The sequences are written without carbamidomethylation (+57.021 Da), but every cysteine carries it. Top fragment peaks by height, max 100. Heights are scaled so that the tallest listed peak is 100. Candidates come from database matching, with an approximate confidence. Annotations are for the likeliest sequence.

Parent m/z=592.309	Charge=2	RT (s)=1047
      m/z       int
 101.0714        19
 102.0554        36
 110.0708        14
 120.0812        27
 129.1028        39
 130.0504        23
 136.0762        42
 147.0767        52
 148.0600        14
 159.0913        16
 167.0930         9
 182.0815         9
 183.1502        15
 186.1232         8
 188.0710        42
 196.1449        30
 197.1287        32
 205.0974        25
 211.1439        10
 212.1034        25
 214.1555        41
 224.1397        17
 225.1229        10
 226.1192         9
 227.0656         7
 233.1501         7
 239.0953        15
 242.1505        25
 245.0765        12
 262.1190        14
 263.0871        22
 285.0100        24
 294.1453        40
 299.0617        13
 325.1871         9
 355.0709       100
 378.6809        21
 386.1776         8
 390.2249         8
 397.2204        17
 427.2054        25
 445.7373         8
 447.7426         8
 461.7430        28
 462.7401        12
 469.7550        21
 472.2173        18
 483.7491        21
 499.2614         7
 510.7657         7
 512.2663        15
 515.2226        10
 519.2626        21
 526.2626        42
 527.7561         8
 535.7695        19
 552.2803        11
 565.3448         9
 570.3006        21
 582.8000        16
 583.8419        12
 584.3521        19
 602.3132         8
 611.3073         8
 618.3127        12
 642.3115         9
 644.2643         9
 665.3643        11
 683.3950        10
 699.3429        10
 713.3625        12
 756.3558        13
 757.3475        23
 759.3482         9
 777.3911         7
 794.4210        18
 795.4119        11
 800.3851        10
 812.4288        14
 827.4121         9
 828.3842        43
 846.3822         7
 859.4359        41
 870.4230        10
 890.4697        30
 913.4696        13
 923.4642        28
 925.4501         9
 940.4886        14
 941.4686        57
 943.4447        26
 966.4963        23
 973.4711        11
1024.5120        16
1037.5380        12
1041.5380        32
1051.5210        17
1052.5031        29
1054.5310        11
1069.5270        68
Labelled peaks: 147.0767 = y1 | 294.1453 = y2 | 519.2626 = y4 | 859.4359 = y7 | 973.4711 = y8 | 535.7695 = y9^2 | 211.1439 = b2 | 325.1871 = b3 | 665.3643 = b6 | 890.4697 = b8 | 445.7373 = b8^2 | 1037.5380 = b9 | 130.0504 = y1-NH3 | 1052.5031 = y9-H2O | 510.7657 = b9-NH3^2 | 183.1502 = a2 | 101.0714 = imm Q | 120.0812 = imm F
Proposed sequence: LPNPKDPQFQ 99%
Modifications: none | Explained intensity: 20% | Species: Homo sapiens | Precursor neutral mass: 1182.603 Da | Order taken from the database: P4-D6, P7-Q8

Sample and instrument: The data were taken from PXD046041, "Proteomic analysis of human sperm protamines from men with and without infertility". In terms of species, the sample is from Homo sapiens. Hypotonic sperm lysis, reduction/alkylation, HCl acid extraction and TCA precipitation of protamines; SDS-PAGE protamine 1/2 bands digested with trypsin, chymotrypsin or elastase; nanoLC C18 30 min gradient, Orbitrap Fusion Lumos data-dependent MS/MS. Sample conditions: material: sperm; extract: acid-extracted protamines, gel bands of protamine 1 and 2. Digest: chymotrypsin. Measured on Orbitrap Fusion Lumos.